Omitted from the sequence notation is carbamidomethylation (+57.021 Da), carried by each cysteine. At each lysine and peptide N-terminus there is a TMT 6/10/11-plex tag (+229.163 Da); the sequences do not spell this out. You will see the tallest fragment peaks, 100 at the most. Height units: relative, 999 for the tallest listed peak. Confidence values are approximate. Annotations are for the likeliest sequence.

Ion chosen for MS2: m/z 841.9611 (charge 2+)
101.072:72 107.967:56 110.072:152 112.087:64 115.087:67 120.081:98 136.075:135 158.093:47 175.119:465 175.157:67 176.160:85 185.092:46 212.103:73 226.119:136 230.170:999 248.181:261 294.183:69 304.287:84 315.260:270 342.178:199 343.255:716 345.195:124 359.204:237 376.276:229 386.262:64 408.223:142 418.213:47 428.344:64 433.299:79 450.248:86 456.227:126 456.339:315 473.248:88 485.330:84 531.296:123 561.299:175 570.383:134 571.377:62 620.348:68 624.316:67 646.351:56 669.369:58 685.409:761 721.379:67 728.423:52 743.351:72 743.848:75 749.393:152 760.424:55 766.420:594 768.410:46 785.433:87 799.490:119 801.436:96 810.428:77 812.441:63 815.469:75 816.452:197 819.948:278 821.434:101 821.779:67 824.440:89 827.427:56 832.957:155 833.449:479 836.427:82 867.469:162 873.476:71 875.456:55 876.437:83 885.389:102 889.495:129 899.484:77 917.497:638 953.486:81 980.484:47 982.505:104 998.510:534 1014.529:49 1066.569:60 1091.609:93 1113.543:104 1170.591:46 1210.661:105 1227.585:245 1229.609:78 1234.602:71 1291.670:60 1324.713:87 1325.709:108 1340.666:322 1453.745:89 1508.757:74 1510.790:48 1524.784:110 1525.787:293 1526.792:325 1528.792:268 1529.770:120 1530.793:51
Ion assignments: y_1 175.119, y_3 359.204, y_4 473.248, y_6 669.369, y_7 766.420, y_8 867.469, y_9 998.510, y_10 1113.543, y_11 1227.585, y_12 1340.666, b_1 343.255, b_2 456.339, b_3 570.383, b_4 685.409, b_5 816.452, b_6 917.497, b_9 1210.661, b_10 1324.713, y_1-NH3 158.093, y_3-NH3 342.178, y_7-NH3 749.393, b_6-H2O 899.484, a_1 315.260, a_2 428.344, precursor-H2O(2+) 832.957, precursor-NH3(2+) 833.449, internal PS 185.092, internal NP 212.103, internal PPV 294.183, internal PPVN 408.223, imm R-NH3 112.087, tag ion 230.170, b_10 13C 1325.709
Candidate: LLNDMTPPVNPSR
Reliability: confident, 99%
Other possibilities: none found
Modified residues: only the fixed ones; Calculated monoisotopic mass: 1681.9024 Da; Error: +3.1 ppm; Protein's organism: Rattus norvegicus; Cleavage: one end was not made by the enzyme

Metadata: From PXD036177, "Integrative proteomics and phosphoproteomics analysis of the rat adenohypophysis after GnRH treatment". Species: Rattus norvegicus. Conditions of this sample: material: adenohypophysis; multiplexed conditions: negative control and GnRH (gonadorelin) treated. Digestion was done with trypsin. MS/MS on Q Exactive HF, fragmentation by HCD.